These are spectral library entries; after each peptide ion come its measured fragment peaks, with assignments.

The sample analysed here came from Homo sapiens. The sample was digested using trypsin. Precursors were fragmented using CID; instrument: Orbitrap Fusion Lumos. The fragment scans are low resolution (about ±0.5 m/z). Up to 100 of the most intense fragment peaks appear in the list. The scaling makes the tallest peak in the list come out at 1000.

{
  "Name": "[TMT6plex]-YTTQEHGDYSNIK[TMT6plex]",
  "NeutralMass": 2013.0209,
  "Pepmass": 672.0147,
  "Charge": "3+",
  "data": [[230.25, 39], [310.15, 20], [376.36, 370, "y1"], [377.25, 19, "y1 iso1"], [393.32, 23, "b1"], [472.45, 30, "y2-NH3"], [473.42, 17], [481.35, 154], [486.48, 51], [489.46, 195, "y2"], [494.42, 28, "b2"], [495.37, 443, "b6++"], [509.85, 16], [514.71, 20], [523.84, 265, "b7++"], [532.57, 45], [545.52, 16], [564.37, 17], [572.55, 202, "b8-H2O++"], [573.41, 31], [577.33, 25], [581.33, 1000, "b8++"], [581.93, 367, "y8++"], [582.61, 14], [586.38, 30], [595.37, 45, "b3"], [603.48, 274, "y3"], [604.43, 19, "y3 iso1"], [612.38, 17], [618.75, 40], [620.10, 18], [622.66, 19], [623.34, 18], [628.83, 16], [637.39, 34], [638.73, 15], [639.64, 46], [640.51, 25], [641.70, 18], [645.49, 31], [646.35, 34, "y9++"], [648.90, 280], [649.50, 59], [650.73, 24], [651.62, 59], [654.05, 58], [654.81, 15], [655.81, 21], [657.29, 73], [660.30, 316], [662.94, 264, "b9++"], [666.16, 224, "p-H2O+++"], [688.51, 44], [689.71, 16], [690.50, 455, "y4"], [691.48, 48, "y4 iso1"], [692.52, 44], [695.33, 23], [697.45, 240, "b10-H2O++"], [701.63, 20], [705.65, 20], [706.36, 120, "b10++ or b4-NH3"], [707.12, 14], [723.48, 126, "b4"], [724.40, 23, "b4 iso1"], [740.58, 22], [745.61, 15], [749.47, 22], [754.61, 189, "b11-H2O++"], [755.48, 21], [760.83, 17], [763.51, 382, "b11++"], [802.51, 17], [805.97, 101], [811.33, 72], [820.05, 318, "b12++"], [824.53, 40, "a5"], [834.58, 19], [835.54, 32], [836.55, 27], [851.48, 18], [852.53, 501, "b5"], [853.57, 411, "y5"], [854.61, 47, "y5 iso1"], [893.25, 39], [919.88, 39], [921.08, 31], [928.80, 151], [929.81, 104], [930.57, 73], [951.60, 16], [968.65, 182, "y6"], [969.52, 23, "y6 iso1"], [989.59, 63, "b6"], [1007.81, 31], [1008.65, 54], [1025.63, 453, "y7"], [1026.65, 44, "y7 iso1"], [1161.66, 18, "b8"], [1162.79, 31, "y8"]]
}
ID confidence: high